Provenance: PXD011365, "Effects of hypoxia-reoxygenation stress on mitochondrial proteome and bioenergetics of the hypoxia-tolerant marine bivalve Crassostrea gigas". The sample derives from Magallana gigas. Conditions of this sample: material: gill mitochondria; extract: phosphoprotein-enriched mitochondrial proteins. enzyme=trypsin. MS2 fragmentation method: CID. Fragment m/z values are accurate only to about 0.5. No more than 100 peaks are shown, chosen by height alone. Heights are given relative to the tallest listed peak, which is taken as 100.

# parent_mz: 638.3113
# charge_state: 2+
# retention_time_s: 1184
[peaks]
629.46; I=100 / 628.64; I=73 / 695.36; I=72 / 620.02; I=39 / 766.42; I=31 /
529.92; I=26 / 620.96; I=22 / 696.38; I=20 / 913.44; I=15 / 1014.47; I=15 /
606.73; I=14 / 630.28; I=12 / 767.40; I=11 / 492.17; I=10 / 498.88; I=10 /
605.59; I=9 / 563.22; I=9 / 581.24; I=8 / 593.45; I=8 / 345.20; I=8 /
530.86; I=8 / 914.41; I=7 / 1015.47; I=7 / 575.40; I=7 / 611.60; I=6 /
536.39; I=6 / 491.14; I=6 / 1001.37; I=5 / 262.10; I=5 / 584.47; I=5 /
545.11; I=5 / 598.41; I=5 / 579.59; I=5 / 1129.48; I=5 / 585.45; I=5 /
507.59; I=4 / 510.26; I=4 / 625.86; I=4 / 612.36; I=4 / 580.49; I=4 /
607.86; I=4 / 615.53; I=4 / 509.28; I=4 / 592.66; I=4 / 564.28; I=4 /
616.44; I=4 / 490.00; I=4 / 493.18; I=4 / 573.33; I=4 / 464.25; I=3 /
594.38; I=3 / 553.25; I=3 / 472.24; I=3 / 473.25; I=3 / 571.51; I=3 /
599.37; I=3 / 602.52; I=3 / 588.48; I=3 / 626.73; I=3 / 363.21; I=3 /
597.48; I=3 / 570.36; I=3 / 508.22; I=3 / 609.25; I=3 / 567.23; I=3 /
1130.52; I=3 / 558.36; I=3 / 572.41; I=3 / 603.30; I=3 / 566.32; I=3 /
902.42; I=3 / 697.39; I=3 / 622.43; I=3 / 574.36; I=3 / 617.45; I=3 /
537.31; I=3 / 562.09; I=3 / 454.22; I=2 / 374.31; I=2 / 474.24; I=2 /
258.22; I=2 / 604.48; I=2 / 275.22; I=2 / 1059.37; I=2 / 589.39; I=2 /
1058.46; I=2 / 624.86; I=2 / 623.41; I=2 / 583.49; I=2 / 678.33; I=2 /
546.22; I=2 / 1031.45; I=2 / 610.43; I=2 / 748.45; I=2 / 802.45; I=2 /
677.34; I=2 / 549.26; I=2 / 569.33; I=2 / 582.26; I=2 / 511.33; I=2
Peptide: C(+57.02)TTFAPSHVQK [99%]
Modifications: carbamidomethylation on C1 | Explained intensity: 47% | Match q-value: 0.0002 | Stretches of unproven order: C1-T2
Ions assigned: 275.22: y2; 374.31: y3; 511.33: y4; 598.41: y5; 695.36: y6; 766.42: y7; 913.44: y8; 1014.47: y9; 262.10: b2; 363.21: b3; 510.26: b4; 581.24: b5; 902.42: b8; 1001.37: b9; 1129.48: b10; 677.34: y6-H2O; 498.88: y9-H2O++; 345.20: b3-H2O; 492.17: b4-H2O; 563.22: b5-H2O; 629.46: prec-H2O++; 493.18: b4-H2O iso1; 564.28: b5-H2O iso1; 582.26: b5 iso1; 696.38: y6 iso1; 767.40: y7 iso1; 914.41: y8 iso1; 1015.47: y9 iso1; 1130.52: b10 iso1